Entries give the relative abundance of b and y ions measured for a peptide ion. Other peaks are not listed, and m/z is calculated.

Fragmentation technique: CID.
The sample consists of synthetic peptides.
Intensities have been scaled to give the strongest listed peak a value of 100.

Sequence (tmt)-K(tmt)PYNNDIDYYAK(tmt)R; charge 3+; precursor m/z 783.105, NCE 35
294.22 1 b1 2+
383.74 2 y4 2+
424.28 2 b3 2+
465.27 97 y5 2+
481.30 3 b4 2+
522.79 4 y6 2+
532.38 1 y2
538.32 4 b5 2+
579.33 100 y7 2+
587.43 49 b1
595.83 49 b6 2+
603.41 3 y3
636.84 3 y8 2+
652.37 7 b7 2+
684.48 2 b2
693.86 2 y9 2+
709.89 40 b8 2+
750.89 47 y10 2+
766.48 6 y4
791.42 5 b9 2+
832.42 4 y11 2+
847.54 2 b3
872.95 10 b10 2+
880.94 70 y12 2+
908.47 2 b11 2+
929.54 17 y5
961.59 3 b4
1044.57 7 y6
1075.63 2 b5
1087.10 24 b12 2+
1157.65 8 y7
1190.66 34 b6
1272.68 1 y8
1303.74 2 b7
1418.77 32 b8
1744.89 2 b10
1760.88 5 y12

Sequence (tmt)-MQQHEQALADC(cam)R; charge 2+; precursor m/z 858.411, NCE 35
335.15 65 y2
361.21 6 b1
450.18 3 y3
489.27 11 b2
506.25 10 b6 2+
521.21 5 y4
541.77 7 b7 2+
598.31 4 b8 2+
614.28 1 y10 2+
617.33 14 b3
634.30 9 y5
691.34 9 b10 2+
705.33 9 y6
754.39 15 b4
771.36 3 b11 2+
833.39 21 y7
883.43 17 b5
962.44 12 y8
1011.49 13 b6
1082.53 10 b7
1099.49 18 y9
1195.61 15 b8
1227.55 7 y10
1266.65 9 b9
1355.61 7 y11
1381.67 100 b10
1541.70 4 b11

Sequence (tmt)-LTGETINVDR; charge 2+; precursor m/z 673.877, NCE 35
290.15 2 y2
343.25 22 b1
389.21 2 y3
444.30 10 b2
501.32 6 b3
503.26 7 y4
616.34 6 y5
630.37 35 b4
717.39 35 y6
731.41 34 b5
844.50 29 b6
846.43 6 y7
903.45 34 y8
958.54 33 b7
1004.50 75 y9
1057.61 16 b8
1172.64 100 b9

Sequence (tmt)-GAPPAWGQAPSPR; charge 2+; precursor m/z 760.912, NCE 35
272.17 2 y2
287.19 19 b1
358.23 41 b2
359.20 4 y3
455.28 4 b3
456.26 9 y4
527.29 7 y5
582.30 47 y11 2+
623.37 9 b5
655.35 3 y6
712.37 14 y7
809.45 7 b6
866.47 4 b7
898.45 12 y8
969.49 6 y9
994.53 11 b8
1065.57 21 b9
1066.54 26 y10
1163.60 100 y11
1234.63 6 y12
1249.65 5 b11
1346.71 2 b12